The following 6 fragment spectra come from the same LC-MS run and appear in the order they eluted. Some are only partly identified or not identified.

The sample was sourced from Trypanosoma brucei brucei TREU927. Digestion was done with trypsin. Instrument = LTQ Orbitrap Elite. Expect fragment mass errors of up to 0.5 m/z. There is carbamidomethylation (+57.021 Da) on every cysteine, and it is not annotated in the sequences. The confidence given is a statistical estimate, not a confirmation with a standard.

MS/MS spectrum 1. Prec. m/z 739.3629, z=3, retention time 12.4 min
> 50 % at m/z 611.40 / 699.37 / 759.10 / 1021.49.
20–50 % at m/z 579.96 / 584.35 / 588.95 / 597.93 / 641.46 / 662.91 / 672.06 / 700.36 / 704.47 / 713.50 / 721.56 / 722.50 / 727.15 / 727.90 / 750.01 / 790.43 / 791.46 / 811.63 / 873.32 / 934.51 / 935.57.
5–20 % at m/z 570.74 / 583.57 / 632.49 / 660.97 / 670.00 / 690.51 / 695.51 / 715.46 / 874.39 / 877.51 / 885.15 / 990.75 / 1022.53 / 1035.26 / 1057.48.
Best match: AGRGEIDSSPSHSGSPVFTQAK as its M+1 isotope
How sure: 0.99
Neutral mass: 2215.067 Da (M+1 peak)
Assigned peaks: [(579.96, "y11 2+"), (584.35, "b6"), (588.95, "b12-H2O 2+"), (597.93, "b12 2+"), (632.49, "b13-H2O 2+"), (641.46, "b13 2+"), (670.00, "b14 2+"), (672.06, "y13 2+"), (699.37, "b7"), (700.36, "b7 M+1"), (713.50, "b15 2+"), (715.46, "y14 2+ or y21 3+"), (750.01, "y15-H2O 2+"), (759.10, "y15 2+"), (790.43, "y7"), (791.46, "y7 M+1"), (811.63, "b17 2+"), (873.32, "b9 or y17 2+"), (877.51, "y8"), (885.15, "b18 2+"), (934.51, "y9"), (1021.49, "y10"), (1022.53, "y10 M+1"), (1035.26, "b21 2+ or y20-H2O 2+"), (1057.48, "b11")]

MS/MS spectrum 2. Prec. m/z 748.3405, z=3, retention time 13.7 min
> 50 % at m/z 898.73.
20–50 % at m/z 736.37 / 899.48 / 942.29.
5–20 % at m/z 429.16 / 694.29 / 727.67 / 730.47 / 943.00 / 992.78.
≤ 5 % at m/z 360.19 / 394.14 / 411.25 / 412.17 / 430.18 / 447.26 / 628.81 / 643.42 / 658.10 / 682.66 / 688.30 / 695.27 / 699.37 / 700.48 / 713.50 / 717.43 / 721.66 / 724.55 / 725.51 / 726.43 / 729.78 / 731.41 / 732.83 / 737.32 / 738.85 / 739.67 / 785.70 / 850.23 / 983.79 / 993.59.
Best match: SGNTSPEAAAATAAGQHDNTTGGR as its M+1 isotope
How sure: 0.70
Alternatives: SGNTSPEAAAATAAGQHDN(deam)TTGGR - 0.15
The 1 Da shift has two readings: isotope or deamidation.
Neutral mass: 2242.000 Da (M+1 peak)
Assigned peaks for the first candidate: [(447.26, "b5"), (726.43, "b8-H2O"), (850.23, "y18 2+"), (898.73, "y19 2+"), (942.29, "y20 2+"), (992.78, "y21 2+")]

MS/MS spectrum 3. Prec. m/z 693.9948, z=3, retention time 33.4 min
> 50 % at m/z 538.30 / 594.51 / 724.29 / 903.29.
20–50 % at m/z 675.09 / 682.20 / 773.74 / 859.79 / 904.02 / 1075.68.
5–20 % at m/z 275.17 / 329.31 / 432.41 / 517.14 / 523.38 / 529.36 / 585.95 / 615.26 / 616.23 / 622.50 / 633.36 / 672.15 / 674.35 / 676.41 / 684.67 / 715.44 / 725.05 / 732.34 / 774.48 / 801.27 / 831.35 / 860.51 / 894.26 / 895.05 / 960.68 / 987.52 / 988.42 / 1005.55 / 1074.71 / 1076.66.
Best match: CNSGDVVCLPN(deam)GIAVGHGPR
How sure: 0.95
Mass error: -0.0 ppm; Neutral mass: 2078.963 Da
Assigned peaks: [(275.17, "b2"), (329.31, "y3"), (432.41, "y9 2+"), (517.14, "b5-NH3"), (523.38, "y5"), (538.30, "y11 2+"), (585.95, "y12-H2O 2+"), (594.51, "y12 2+"), (615.26, "b6-H2O"), (616.23, "b6-NH3"), (622.50, "y6"), (633.36, "b6"), (675.09, "y13 2+"), (676.41, "y7-NH3"), (715.44, "b7-NH3 or y14-H2O 2+"), (724.29, "y14 2+"), (732.34, "b7"), (831.35, "y16 2+"), (859.79, "y17 2+"), (903.29, "y18 2+"), (960.68, "y19 2+"), (987.52, "b9-H2O"), (988.42, "b9-NH3"), (1005.55, "b9"), (1075.68, "y11"), (1076.66, "y11 M+1")]

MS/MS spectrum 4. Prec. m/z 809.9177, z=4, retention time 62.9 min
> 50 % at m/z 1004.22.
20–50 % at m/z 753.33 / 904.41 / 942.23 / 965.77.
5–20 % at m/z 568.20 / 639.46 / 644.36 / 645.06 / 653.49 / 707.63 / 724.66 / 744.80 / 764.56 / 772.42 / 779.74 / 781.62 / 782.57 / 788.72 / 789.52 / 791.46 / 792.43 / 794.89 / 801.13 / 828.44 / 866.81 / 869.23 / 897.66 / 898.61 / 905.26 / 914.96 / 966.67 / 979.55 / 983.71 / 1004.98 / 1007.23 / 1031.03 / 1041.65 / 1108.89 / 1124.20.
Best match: LLDALLDHVESVHGEELTEDQLRELYAK as its M+1 isotope
How sure: 0.98
Neutral mass: 3235.642 Da (M+1 peak)
Assigned peaks: [(639.46, "b6"), (653.49, "b12 2+"), (869.23, "y14 2+"), (897.66, "y15 2+"), (904.41, "y23 3+"), (914.96, "b24 3+"), (965.77, "y25 3+ or y16 2+"), (1004.22, "y26 3+"), (1108.89, "b20 2+")]

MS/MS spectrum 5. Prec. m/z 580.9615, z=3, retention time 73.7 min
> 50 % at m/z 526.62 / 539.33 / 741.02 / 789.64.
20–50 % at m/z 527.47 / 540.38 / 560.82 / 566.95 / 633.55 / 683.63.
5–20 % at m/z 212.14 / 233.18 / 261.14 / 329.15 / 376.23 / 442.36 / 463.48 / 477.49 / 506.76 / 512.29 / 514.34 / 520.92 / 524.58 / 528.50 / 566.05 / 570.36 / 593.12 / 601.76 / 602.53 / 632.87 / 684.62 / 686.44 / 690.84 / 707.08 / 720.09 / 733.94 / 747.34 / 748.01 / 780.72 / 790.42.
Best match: no reliable match
Neutral mass: 1739.863 Da

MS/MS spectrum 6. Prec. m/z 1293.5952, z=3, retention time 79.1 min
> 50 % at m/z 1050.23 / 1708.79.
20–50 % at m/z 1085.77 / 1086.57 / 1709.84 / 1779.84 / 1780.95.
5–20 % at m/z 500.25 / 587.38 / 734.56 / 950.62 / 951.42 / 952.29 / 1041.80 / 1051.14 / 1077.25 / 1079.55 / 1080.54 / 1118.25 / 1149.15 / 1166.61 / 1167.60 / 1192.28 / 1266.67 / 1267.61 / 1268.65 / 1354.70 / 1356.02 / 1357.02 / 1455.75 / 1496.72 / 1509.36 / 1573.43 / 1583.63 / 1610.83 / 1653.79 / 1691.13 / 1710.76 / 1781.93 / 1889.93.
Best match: KESEAGEFDSSVTELVAPLSCWTSTSESEFSPVER as its M+1 isotope
How sure: 0.90
Neutral mass: 3877.764 Da (M+1 peak)
Assigned peaks: [(500.25, "y4"), (587.38, "y5"), (734.56, "y6"), (950.62, "y8"), (1050.23, "y18 2+"), (1079.55, "y9"), (1080.54, "b10"), (1085.77, "y19 2+"), (1166.61, "y10"), (1266.67, "b12"), (1267.61, "y11"), (1268.65, "y11 M+1"), (1354.70, "y12"), (1455.75, "y13"), (1496.72, "b14"), (1708.79, "b16"), (1709.84, "b16 M+1"), (1779.84, "b17"), (1780.95, "b17 M+1")]